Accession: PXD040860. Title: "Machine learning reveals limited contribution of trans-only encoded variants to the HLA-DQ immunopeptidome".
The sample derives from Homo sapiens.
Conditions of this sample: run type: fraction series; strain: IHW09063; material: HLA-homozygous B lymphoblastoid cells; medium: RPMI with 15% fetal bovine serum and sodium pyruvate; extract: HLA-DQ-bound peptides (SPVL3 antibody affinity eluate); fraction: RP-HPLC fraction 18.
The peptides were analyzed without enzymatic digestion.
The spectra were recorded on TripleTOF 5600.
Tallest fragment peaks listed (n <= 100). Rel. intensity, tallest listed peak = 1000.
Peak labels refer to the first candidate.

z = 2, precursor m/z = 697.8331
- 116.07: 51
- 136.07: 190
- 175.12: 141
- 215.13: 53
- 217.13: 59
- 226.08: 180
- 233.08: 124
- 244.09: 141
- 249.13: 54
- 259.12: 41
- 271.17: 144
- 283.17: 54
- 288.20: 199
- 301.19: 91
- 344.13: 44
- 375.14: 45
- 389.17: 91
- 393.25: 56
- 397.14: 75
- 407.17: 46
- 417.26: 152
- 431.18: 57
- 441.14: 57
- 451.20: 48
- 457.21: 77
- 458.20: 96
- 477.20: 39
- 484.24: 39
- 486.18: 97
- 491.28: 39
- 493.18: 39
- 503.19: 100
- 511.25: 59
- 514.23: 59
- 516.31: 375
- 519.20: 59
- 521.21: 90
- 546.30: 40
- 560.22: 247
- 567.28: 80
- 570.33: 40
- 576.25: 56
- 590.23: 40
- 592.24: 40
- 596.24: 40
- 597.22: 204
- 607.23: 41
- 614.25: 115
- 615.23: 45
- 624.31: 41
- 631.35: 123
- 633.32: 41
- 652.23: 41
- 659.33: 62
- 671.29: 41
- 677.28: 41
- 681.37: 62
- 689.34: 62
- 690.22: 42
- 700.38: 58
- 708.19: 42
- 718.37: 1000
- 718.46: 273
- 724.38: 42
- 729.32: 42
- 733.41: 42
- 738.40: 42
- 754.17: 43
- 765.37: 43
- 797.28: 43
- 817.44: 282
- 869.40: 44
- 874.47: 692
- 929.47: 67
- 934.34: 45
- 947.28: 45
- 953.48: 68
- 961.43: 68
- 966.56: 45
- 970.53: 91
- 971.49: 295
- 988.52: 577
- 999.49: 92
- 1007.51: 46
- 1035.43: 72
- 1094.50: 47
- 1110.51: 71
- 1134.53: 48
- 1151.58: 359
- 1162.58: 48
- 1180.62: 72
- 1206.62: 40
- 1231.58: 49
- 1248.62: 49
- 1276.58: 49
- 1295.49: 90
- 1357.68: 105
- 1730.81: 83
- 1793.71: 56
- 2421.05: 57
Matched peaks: 136.07 imm Y; 175.12 y1; 226.08 b2-H2O; 244.09 b2; 271.17 y2-NH3; 288.20 y2; 407.17 b3; 417.26 y3; 431.18 internal-SDVE; 503.19 b4-H2O; 516.31 y4; 521.21 b4; 560.22 b5-H2O; 567.28 y10-H2O^2; 624.31 y11-H2O^2; 631.35 y5; 633.32 y11^2; 677.28 b6; 689.34 precursor-NH3^2; 700.38 y6-H2O; 718.37 y6; 817.44 y7; 874.47 y8; 961.43 b9-NH3; 970.53 y9-H2O; 971.49 y9-NH3; 988.52 y9; 1134.53 y10-NH3; 1151.58 y10; 1248.62 y11-NH3
Best candidate: ENYNGVSDVELR
Estimated confidence: firm, 99%
Modifications: none
Mass error: +3.1 ppm
Bond coverage: 11 of 11
Observed mass: 1393.652 Da
Residues the ladder does not order: none